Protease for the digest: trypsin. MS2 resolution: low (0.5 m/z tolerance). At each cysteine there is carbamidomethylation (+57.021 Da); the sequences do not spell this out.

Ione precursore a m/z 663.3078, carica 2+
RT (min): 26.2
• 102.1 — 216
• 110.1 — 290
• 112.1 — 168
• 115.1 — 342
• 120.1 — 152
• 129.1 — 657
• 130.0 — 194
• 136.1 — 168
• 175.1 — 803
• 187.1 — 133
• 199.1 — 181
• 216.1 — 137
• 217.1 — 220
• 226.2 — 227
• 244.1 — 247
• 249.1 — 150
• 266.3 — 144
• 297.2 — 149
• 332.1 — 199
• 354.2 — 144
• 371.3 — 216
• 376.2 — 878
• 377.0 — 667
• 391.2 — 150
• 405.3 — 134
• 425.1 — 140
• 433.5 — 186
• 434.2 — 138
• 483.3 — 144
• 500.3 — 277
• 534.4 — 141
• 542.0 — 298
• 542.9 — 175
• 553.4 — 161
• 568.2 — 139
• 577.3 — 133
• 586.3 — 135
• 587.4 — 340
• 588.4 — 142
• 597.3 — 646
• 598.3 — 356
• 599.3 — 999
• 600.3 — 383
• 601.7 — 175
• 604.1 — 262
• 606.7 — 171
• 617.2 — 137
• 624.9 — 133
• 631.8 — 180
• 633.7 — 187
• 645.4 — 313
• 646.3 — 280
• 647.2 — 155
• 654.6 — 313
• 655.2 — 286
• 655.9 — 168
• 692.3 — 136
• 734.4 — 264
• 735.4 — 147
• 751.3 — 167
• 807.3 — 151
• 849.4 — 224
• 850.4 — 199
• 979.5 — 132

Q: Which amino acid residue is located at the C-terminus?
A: Arginine, R.

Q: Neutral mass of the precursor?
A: The m/z less the proton mass (1.00728), all multiplied by 2, is 1324.601 Da.

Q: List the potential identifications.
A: GGESEDFSSVRR
Assignment confidence: high

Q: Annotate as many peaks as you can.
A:
y1 175.1
y6 751.3
y6(2+) 376.2
y9(2+) 542.0
b2 115.1
b3 244.1
y4-NH3 500.3
y5-H2O 586.3
y6-NH3 734.4
y7-NH3 849.4
b3-H2O 226.2
a3 216.1
precursor-H2O(2+) 654.6
Imm-F 120.1
y6-NH3 isotope 735.4

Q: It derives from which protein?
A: Acyl-CoA-binding domain-containing protein 5 (Acbd5, Q5XG73), residues 374 to 385.

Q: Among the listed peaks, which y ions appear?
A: y1, y6 and y9.

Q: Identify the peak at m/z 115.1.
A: m/z 115.1 is labelled b2, which refers to the first 2 residues (GG), charge 1+.